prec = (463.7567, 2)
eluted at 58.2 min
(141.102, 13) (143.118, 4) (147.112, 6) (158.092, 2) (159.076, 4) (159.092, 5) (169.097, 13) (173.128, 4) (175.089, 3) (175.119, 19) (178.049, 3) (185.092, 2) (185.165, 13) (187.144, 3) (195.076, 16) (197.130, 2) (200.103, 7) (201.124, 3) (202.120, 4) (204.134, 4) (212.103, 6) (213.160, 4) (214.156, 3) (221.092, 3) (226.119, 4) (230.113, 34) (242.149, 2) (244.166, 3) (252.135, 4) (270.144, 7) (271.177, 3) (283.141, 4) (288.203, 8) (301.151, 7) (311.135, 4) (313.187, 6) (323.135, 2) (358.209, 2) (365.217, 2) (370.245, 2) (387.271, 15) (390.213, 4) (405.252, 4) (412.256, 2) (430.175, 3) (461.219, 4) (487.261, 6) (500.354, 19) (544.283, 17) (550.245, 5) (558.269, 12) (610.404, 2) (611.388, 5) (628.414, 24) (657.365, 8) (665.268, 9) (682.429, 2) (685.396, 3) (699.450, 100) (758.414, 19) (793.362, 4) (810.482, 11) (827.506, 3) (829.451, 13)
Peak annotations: y1 (175.12); y3 (390.21); y4 (487.26); y5 (544.28); y6 (657.37); y7 (758.41); y8 (829.45); b2 (169.10); b3 (270.14); y1-NH3 (158.09); b3-H2O (252.14); b4-H2O (365.22); a2 (141.10); a3 (242.15)
Best hit: PATLGPNTR (0.99)
Formula: C39H67N13O13
Calculated mass: 925.4981 Da
Matched intensity: 24%
Backbone bonds with an ion: 7 of 8
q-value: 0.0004
Peptide ends: one end was not made by the enzyme
Order not fixed by the main ion series: N7-T8

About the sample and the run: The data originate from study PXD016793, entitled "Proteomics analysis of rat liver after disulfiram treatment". The sample was prepared from Rattus norvegicus. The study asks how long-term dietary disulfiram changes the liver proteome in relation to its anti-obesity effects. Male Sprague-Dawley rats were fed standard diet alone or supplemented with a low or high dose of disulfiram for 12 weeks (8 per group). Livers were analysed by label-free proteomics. Conditions of this sample: strain: Sprague-Dawley; material: liver; treatment: none (standard diet alone); dose: 0 mg/kg body weight; medium: standard diet; time: 12 weeks. Digested with trypsin. Fragmentation was carried out by HCD, with Q Exactive as the instrument.